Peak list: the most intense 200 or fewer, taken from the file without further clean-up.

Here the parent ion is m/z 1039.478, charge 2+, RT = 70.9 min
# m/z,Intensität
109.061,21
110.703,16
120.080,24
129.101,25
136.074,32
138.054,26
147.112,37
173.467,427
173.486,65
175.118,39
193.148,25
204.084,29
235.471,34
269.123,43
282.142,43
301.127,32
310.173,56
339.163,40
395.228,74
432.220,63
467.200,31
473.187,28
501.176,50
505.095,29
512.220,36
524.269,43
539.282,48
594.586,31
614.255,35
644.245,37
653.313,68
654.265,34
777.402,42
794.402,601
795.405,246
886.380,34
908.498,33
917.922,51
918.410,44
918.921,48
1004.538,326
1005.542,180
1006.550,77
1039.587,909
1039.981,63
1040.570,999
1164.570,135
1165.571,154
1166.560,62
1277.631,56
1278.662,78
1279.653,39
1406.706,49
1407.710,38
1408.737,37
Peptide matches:
  GWGPNC(+57.02)ELC(+57.02)PLPGTTQYK (0.99)
Molecular formula: C91H136N24O28S2
Explained intensity: 39%
Cleavages seen: 11 of 17
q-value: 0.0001
Protein: Fibrillin-1 (ROHU_027527, A0A498M6Z5)
Observed mass: 2076.941 Da
Annotation:
- 129.101: y1-H2O
- 136.074: immonium Y
- 147.112: y1
- 269.123: int(GPN)
- 301.127: b3
- 310.173: y2
- 501.176: int(PNC(+57.02)E)
- 512.220: b5
- 539.282: y4
- 614.255: int(PNC(+57.02)EL)
- 794.402: y7
- 795.405: y7 M+1
- 917.922: y16++
- 1004.538: y9
- 1005.542: y9 M+1
- 1006.550: y9 M+2
- 1164.570: y10
- 1165.571: y10 M+1
- 1277.631: y11
- 1406.706: y12
- 1407.710: y12 M+1

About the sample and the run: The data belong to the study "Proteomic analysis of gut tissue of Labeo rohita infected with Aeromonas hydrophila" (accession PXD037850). The analysed material came from Labeo rohita. Peptides were produced with trypsin as the protease. Tandem mass spectra were obtained on Orbitrap Fusion by means of HCD fragmentation.